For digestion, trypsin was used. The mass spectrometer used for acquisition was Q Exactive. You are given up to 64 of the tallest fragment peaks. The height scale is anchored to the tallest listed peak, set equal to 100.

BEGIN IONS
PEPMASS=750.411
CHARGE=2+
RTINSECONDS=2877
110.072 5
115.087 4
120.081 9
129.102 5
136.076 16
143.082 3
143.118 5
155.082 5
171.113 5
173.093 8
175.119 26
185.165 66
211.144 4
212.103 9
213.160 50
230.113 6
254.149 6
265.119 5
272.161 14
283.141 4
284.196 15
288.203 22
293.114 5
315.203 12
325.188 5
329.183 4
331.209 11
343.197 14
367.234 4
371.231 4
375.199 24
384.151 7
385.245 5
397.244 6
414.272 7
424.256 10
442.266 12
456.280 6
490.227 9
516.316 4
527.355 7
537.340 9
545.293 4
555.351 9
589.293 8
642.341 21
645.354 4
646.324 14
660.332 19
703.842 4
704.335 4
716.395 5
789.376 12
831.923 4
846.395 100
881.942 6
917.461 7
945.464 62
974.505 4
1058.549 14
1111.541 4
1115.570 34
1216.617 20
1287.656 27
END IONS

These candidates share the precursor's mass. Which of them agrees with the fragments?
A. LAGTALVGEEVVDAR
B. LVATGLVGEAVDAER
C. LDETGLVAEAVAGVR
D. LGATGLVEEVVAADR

Chosen: B (LVATGLVGEAVDAER). Match counts for b and y ions: 2 for A, 17 for B, 2 for C and 3 for D.

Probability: 99%
Assigned peaks: 143.118 int. VA-CO; 155.082 int. AT-H2O; 171.113 int. VA; 173.093 int. AT; 175.119 y1; 185.165 a2; 212.103 int. ATG-H2O; 213.160 b2; 230.113 int. ATG; 254.149 int. VAT-H2O; 272.161 int. VAT; 284.196 b3; 329.183 int. VATG; 343.197 int. ATGL; 367.234 b4-H2O; 371.231 int. TGLV; 375.199 y3; 385.245 b4; 414.272 a5; 424.256 b5-H2O; 442.266 b5; 490.227 y4; 527.355 a6; 537.340 b6-H2O; 555.351 b6; 589.293 y5; 660.332 y6; 789.376 y7; 846.395 y8; 945.464 y9; 1058.549 y10; 1115.570 y11; 1216.617 y12; 1287.656 y13